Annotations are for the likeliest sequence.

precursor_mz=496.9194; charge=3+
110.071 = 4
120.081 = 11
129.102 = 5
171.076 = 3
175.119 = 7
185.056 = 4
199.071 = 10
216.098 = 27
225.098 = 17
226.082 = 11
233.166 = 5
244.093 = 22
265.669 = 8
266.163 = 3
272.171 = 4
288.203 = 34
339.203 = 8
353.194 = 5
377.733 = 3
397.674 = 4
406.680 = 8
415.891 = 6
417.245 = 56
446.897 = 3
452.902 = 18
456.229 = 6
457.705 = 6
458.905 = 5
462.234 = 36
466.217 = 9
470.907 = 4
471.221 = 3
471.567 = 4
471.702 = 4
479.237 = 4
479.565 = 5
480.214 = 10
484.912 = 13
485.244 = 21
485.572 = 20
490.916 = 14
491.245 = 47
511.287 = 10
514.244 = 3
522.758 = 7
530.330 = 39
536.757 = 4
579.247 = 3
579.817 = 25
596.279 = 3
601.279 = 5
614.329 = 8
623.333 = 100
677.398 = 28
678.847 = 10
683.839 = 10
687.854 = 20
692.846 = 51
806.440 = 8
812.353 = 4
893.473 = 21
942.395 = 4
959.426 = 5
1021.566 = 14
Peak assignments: 175.12 y1; 288.20 y2; 417.25 y3; 530.33 y4; 265.67 y4(2+); 677.40 y5; 339.20 y5(2+); 806.44 y6; 893.47 y7; 1021.57 y8; 511.29 y8(2+); 579.82 y9(2+); 623.33 y10(2+); 415.89 y10(3+); 687.85 y11(2+); 458.91 y11(3+); 244.09 b2; 596.28 b5; 812.35 b7; 406.68 b7(2+); 959.43 b8; 480.21 b8(2+); 536.76 b9(2+); 601.28 b10(2+); 614.33 y10-H2O(2+); 678.85 y11-H2O(2+); 226.08 b2-H2O; 579.25 b5-NH3; 397.67 b7-H2O(2+); 942.40 b8-NH3; 471.70 b8-NH3(2+); 216.10 a2; 490.92 precursor-H2O(3+); 491.25 precursor-NH3(3+); 225.10 internal SH; 266.16 internal HK; 353.19 internal SHK; 110.07 imm H; 120.08 imm F
Peptide: NESHKSEFIELR
Reliability: 99%
Other possibilities: none
Formula: C64H101N19O22
Explained intensity: 71%
Order taken from the database: none

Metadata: Sample conditions: run type: standard. The fragments were produced by HCD. The sample consists of synthetic peptides.